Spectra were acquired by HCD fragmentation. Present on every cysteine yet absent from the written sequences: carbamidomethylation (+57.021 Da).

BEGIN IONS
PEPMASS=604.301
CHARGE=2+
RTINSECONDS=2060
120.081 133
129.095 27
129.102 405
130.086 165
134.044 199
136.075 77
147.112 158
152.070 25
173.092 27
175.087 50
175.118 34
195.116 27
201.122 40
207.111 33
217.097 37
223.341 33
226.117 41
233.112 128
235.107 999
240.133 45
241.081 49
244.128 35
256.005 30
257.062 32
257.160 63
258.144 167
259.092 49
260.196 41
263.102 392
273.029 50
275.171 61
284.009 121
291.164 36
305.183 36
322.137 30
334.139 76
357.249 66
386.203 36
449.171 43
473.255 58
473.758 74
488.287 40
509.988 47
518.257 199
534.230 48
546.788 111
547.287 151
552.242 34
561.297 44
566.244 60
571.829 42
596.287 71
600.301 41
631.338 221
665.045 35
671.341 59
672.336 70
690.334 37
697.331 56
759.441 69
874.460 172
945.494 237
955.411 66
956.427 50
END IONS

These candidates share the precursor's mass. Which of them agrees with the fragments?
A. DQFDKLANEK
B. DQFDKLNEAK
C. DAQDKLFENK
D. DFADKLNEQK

D, peptide DFADKLNEQK. The number of matched b and y ions is 2 for A, 2 for B, 3 for C and 13 for D.

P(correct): 0.99
Marked peaks: 235.107 (a_2), 129.102 (y_1-H2O), 263.102 (b_2), 945.494 (y_8), 631.338 (y_5), 518.257 (y_4), 874.460 (y_7), 258.144 (y_2-NH3), 130.086 (y_1-NH3), 147.112 (y_1), 120.081 (immonium F), 546.788 (y_9(2+)), 334.139 (b_3), 672.336 (b_6-H2O), 759.441 (y_6), 257.160 (y_2-H2O), 275.171 (y_2), 473.255 (y_8(2+)), 449.171 (b_4), 690.334 (b_6), 386.203 (y_3-H2O), 244.128 (int. DK)